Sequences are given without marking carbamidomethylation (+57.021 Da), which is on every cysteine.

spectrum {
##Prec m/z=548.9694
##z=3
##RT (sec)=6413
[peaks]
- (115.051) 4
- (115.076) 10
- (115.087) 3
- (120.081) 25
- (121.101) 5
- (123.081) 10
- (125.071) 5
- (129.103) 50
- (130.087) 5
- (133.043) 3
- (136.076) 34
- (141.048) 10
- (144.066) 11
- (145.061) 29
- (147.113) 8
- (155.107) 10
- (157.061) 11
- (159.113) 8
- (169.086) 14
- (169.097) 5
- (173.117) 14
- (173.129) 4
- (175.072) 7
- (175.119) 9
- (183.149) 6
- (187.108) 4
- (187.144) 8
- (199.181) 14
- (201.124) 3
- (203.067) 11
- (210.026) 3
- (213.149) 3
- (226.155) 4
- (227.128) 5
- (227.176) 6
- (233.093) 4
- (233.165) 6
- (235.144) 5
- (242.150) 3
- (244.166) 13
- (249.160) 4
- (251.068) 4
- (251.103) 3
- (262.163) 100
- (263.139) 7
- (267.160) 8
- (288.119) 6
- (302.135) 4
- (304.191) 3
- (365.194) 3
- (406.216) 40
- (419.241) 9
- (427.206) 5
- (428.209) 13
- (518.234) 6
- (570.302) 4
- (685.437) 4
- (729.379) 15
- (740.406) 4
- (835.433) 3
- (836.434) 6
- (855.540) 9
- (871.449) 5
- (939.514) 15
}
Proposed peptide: SDVYLKPLPDTTAPK [high, 85%]
Modifications: none; Chemical formula: C75H121N17O24; Monoisotopic mass: 1643.8770 Da; Error: +5.7 ppm; Share of listed intensity explained: 25%; Precursor neutral mass: 1643.886 Da; Peptide ends: one end was not made by the enzyme
Assignments: 147.113: y1+ | 244.166: y2+ | 729.379: y7+ | 365.194: y7++ | 939.514: y9+ | 203.067: b2+ | 302.135: b3+ | 129.103: y1-H2O+ | 130.087: y1-NH3+ | 226.155: y2-H2O+ | 175.072: a2+ | 136.076: imm. Y

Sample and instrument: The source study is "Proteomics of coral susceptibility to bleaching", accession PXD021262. Recorded for this sample: organism: Montipora capitata; material: coral tissue and skeletal matrix. Enzymatic digestion was performed using trypsin. Setup: Q Exactive, HCD.